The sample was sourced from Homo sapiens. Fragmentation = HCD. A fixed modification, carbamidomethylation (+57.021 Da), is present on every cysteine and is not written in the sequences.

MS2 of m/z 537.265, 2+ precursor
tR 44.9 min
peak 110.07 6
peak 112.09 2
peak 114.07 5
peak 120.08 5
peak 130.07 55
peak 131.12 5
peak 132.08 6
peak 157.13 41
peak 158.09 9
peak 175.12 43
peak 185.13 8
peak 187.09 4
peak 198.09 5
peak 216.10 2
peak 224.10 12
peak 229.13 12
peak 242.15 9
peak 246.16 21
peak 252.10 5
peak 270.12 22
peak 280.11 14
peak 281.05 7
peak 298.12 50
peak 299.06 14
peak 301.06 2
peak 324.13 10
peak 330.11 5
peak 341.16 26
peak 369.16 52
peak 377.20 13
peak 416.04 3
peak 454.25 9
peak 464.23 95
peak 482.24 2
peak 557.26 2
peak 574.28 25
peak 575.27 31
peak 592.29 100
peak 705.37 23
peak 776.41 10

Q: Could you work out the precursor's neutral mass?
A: The value is 1072.515 Da, the product of (m/z − 1.00728) and 2.

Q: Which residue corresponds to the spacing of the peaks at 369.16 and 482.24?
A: The gap equals 113.08 and corresponds to leucine or isoleucine (L/I), which has a residue mass of 113.08.

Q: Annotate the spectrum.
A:
112.09 → Imm-R-NH3
157.13 → int. AI-CO
158.09 → y1-NH3
175.12 → y1
185.13 → int. AI
198.09 → int. QS-H2O
216.10 → int. QS
224.10 → y4-NH3++
229.13 → y2-NH3
242.15 → int. IQ
246.16 → y2
270.12 → a2
280.11 → b2-H2O
298.12 → b2
341.16 → a3
369.16 → b3
377.20 → y3
454.25 → a4
464.23 → y4
482.24 → b4
574.28 → y5-H2O
575.27 → y5-NH3
592.29 → y5
705.37 → y6
776.41 → y7

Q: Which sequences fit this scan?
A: [Gln->pyro-Glu]-QWAIQSMAR (0.99)

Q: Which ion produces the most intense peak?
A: m/z 592.29 is assigned as y5, that is, the last 5 residues (QSMAR), charge 1+.

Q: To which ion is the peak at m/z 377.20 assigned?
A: m/z 377.20, ion y3, the last 3 residues (MAR), charge 1+.

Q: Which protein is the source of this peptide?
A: Autoimmune regulator (AIRE, O43918), residues 530 to 538.